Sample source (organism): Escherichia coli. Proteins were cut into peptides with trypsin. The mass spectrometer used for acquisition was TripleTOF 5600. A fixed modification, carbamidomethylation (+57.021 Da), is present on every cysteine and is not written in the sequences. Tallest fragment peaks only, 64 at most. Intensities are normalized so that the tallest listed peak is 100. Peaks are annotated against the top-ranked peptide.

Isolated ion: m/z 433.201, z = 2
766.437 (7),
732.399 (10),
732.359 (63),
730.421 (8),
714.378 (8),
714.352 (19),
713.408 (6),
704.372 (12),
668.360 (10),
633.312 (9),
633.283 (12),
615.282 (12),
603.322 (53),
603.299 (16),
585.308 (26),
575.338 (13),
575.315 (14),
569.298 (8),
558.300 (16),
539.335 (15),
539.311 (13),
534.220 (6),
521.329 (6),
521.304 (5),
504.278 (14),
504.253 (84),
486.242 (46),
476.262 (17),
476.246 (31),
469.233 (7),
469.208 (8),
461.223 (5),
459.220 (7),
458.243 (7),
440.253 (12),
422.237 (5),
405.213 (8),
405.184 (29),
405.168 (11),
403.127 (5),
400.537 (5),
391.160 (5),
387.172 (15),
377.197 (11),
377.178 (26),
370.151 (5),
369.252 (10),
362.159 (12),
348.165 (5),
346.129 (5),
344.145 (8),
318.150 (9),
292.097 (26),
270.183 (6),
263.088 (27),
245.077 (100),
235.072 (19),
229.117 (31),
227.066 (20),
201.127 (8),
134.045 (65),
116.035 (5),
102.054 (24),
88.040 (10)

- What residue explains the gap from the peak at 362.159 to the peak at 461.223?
  Difference 99.064, in line with valine (V) (residue mass 99.068).

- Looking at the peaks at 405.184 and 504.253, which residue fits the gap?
  The gap amounts to 99.069; the matching residue is valine (V) at residue mass 99.068.

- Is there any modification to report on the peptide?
  Modified: yes (oxidation on M2).

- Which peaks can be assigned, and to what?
  88.040,immonium D
102.054,immonium E
116.035,y1-H2O
134.045,y1
229.117,internal VE
235.072,b2
245.077,y2-H2O
263.088,y2
270.183,internal GLV
292.097,b3
318.150,internal M[+15.9949]GL
344.145,y3-H2O
362.159,y3
369.252,internal GLVV
387.172,b4-H2O
405.184,b4
440.253,b5-CH4SO
461.223,y4
486.242,b5-H2O
504.253,b5
585.308,b6-H2O
603.322,b6
668.360,b7-CH4SO
714.352,b7-H2O
732.359,b7

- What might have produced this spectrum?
  SM[+15.9949]GLVVED
Probability: 99%